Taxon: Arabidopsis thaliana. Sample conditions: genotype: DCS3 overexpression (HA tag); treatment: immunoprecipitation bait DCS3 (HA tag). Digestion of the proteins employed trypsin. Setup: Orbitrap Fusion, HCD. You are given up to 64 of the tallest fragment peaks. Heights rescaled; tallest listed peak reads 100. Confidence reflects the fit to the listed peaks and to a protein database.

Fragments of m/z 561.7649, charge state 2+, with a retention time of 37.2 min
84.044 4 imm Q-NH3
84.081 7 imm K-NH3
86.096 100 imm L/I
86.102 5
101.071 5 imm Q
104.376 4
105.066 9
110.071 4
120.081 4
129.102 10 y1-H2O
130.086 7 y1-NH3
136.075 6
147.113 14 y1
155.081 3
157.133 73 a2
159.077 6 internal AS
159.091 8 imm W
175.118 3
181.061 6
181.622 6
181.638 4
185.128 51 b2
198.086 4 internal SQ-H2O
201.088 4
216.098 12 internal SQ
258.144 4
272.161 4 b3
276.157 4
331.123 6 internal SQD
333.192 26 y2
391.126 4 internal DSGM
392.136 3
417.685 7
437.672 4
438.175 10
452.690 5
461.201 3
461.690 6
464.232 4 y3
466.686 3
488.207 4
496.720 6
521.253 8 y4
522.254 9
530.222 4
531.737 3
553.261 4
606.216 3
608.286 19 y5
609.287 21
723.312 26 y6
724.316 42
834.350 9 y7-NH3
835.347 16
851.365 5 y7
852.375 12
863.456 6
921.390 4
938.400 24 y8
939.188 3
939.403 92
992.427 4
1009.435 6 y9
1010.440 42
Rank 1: LASQDSGMWK (99%)
Modified residues: none; Molecular formula: C48H75N13O16S; Calculated monoisotopic mass: 1121.5175 Da; Precursor error: -2.0 ppm; Bond coverage: 9 of 9; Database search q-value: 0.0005